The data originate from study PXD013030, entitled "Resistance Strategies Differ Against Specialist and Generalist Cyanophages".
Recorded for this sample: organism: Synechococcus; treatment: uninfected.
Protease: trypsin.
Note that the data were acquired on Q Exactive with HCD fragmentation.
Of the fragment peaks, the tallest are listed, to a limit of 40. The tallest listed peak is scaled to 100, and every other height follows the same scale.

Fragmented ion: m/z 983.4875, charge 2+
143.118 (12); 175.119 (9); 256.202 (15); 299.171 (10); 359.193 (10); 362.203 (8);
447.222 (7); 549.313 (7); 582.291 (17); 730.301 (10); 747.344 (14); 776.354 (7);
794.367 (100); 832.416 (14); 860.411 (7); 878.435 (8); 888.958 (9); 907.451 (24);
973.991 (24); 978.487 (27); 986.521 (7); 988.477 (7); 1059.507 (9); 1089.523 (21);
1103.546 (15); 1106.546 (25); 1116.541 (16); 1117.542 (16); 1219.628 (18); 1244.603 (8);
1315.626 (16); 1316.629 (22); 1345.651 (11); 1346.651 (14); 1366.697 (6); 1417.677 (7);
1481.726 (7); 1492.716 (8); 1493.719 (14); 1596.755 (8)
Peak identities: 362.203 y3+ +NTK, 582.291 y5+ +GY, 794.367 y7+ +PD, 907.451 y8+ +L, 978.487 y9+ +A, 1106.546 y10+ +Q, 1219.628 y11+ +I, 1366.697 y12+ +F, 1481.726 y13+ +D, 1596.755 y14+ +D, 299.171 b3+ +LAN, 860.411 b8+, 988.477 b9+ +Q, 1059.507 b10+ +A, 776.354 y7-H2O+, 1089.523 y10-NH3+, 730.301 b7-NH3+, 832.416 a8+
Matches: {"LANADDFIQALPDGYNTK": 0.90}
Modifications: none; Chemical formula: C87H132N22O30; Mass error: +6.3 ppm; Share of listed intensity explained: 55%; Cleavages seen: 11 of 17; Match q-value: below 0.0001; Order taken from the database: L1-N3, P12-D13, G14-Y15, N16-K18